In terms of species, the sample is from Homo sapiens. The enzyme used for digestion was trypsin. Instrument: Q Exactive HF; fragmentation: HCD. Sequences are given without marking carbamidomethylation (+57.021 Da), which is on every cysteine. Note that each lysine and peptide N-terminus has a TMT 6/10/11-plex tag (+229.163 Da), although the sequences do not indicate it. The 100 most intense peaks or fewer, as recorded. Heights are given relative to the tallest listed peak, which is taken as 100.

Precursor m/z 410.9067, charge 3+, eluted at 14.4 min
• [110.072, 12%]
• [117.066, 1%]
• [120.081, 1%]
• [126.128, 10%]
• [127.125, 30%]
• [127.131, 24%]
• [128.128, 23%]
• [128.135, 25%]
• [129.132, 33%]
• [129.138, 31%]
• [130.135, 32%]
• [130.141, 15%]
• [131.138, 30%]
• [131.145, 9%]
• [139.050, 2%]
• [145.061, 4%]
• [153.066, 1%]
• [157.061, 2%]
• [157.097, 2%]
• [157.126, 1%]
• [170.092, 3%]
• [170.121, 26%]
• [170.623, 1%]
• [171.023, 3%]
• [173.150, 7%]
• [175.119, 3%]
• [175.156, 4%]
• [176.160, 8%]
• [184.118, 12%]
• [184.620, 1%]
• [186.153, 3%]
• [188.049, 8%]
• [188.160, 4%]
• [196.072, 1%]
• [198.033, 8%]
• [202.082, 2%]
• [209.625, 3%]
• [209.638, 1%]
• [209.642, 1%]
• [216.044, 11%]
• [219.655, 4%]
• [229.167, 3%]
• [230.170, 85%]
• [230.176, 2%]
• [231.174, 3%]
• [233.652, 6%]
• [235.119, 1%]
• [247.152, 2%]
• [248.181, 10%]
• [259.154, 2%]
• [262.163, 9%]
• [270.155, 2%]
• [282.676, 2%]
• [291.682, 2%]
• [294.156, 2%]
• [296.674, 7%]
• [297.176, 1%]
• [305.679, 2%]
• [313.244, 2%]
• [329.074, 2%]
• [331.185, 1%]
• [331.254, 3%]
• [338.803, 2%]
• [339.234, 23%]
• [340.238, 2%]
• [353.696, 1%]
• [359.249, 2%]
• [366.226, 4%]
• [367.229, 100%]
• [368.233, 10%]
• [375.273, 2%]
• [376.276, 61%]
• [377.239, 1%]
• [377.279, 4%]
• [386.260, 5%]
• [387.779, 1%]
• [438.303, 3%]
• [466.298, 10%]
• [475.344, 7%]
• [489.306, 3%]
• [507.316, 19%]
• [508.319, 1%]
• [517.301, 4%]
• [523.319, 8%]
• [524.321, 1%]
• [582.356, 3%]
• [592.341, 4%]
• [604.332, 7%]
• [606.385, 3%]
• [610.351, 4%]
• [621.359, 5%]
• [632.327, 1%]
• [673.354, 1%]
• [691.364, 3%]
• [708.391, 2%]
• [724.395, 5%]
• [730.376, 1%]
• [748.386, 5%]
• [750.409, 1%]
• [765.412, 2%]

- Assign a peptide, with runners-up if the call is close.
  HVGSNMK
Est. probability: 99%

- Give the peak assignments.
  imm(H) = 110.07, internal GS-CO = 117.07, reporter = 126.13, reporter = 127.13, reporter = 127.13, reporter = 128.13, reporter = 128.14, reporter = 129.13, reporter = 129.14, reporter = 130.14, reporter = 130.14, reporter = 131.14, reporter = 131.15, internal GS = 145.06, internal VG = 157.10, b1²⁺ = 184.12, b1²⁺ isotope = 184.62, internal SN = 202.08, intact tag = 230.17, intact tag isotope = 231.17, b2²⁺ = 233.65, b3²⁺ = 262.16, b4-H2O²⁺ = 296.67, b4-H2O²⁺ isotope = 297.18, b4²⁺ = 305.68, a1 = 339.23, a1 isotope = 340.24, b5-H2O²⁺ = 353.70, y1-NH3 = 359.25, b1 = 367.23, b1 isotope = 368.23, y1 = 376.28, y1 isotope = 377.28, a2 = 438.30, b2 = 466.30, y2-H2O = 489.31, y2 = 507.32, y2 isotope = 508.32, b3 = 523.32, b3 isotope = 524.32, a4 = 582.36, b4-H2O = 592.34, y3-NH3 = 604.33, b4 = 610.35, y3 = 621.36, y4-NH3 = 691.36, y4 = 708.39, b5 = 724.40, y5-NH3 = 748.39, y5 = 765.41

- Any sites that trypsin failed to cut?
  No missed sites.

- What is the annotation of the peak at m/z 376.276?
  m/z 376.276 is assigned as y1, that is, the last residue (K), charge 1+.

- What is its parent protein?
  Prolow-density lipoprotein receptor-related protein 1 (LRP1, Q07954), residues 2448 to 2454.

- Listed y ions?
  y1, y2, y3, y4 and y5.